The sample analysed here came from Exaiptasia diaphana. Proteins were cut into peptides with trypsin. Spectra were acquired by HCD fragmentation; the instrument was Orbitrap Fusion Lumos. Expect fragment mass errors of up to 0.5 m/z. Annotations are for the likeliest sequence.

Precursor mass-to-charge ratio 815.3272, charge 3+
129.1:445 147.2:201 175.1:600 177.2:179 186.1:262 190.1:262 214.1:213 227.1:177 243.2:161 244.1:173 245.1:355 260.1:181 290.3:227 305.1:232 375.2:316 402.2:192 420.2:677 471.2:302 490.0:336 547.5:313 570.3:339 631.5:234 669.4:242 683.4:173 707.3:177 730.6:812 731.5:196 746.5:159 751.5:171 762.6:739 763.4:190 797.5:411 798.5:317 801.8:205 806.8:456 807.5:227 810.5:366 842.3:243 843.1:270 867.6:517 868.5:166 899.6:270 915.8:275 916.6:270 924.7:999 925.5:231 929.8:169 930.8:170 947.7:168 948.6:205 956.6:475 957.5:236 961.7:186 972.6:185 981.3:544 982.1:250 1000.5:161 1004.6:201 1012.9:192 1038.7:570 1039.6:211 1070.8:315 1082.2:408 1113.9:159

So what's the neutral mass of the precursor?
Taking the proton mass 1.00728 off the m/z and then multiplying by 3 gives 2442.960 Da.

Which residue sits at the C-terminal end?
It is arginine (R).

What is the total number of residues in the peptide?
20 residues.

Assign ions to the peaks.
ion	m/z
y1+	175.1
a1+	190.1
y2+	290.3
b2+	305.1
b3-H2O+	402.2
b3+	420.2
y9++	547.5
y6+	707.3
y13++	762.6
y14++	842.3
y15++	899.6
y16++	956.6
b17++	1004.6
y17++	1012.9
y18++	1070.8
y19++	1113.9

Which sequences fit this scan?
1. (cam)-C(cam)SDINNC(cam)PAM(ox)DDDRNVGFDR - 0.85
2. none of these - 0.15